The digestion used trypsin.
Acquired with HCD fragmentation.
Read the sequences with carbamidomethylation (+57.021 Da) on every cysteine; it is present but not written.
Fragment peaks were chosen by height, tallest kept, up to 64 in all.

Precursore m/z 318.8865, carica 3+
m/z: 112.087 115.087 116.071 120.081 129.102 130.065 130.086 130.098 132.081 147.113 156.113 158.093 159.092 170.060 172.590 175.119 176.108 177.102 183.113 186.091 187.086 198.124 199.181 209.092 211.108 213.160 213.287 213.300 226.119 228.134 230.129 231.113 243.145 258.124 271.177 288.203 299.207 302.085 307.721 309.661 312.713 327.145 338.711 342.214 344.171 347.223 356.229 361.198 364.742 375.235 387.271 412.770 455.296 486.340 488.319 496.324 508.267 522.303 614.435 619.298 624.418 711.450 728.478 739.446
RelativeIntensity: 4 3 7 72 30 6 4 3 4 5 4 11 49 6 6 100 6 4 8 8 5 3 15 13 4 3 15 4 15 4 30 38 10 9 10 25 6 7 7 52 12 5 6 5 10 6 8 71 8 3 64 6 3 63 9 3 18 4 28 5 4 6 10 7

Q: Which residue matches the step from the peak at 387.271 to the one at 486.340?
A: Gap of 99.069 observed, consistent with residue mass 99.068 for valine (V).

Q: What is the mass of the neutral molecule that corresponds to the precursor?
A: Taking the proton mass 1.00728 off the m/z and then multiplying by 3 gives 953.638 Da.

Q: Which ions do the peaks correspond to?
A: 175.119: y1, 288.203: y2, 387.271: y3, 486.340: y4, 614.435: y5, 307.721: y5++, 728.478: y6, 364.742: y6++, 158.093: y1-NH3, 271.177: y2-NH3, 299.207: y5-NH3++, 711.450: y6-NH3, 356.229: y6-NH3++, 412.770: y7-NH3++, 199.181: a2, 342.214: int. NKV, 455.296: int. LNKV, 112.087: immonium R-NH3

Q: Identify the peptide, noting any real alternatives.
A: LLNKVVLR
ID confidence: confident

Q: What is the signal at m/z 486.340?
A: It is y4 at m/z 486.340: the last 4 residues (VVLR), charge 1+.

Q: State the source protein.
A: Cell division cycle and apoptosis regulator protein 1 (CCAR1, Q8IX12, Homo sapiens), residues 964 to 971.

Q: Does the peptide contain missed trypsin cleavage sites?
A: Yes: after K4 (1 in all).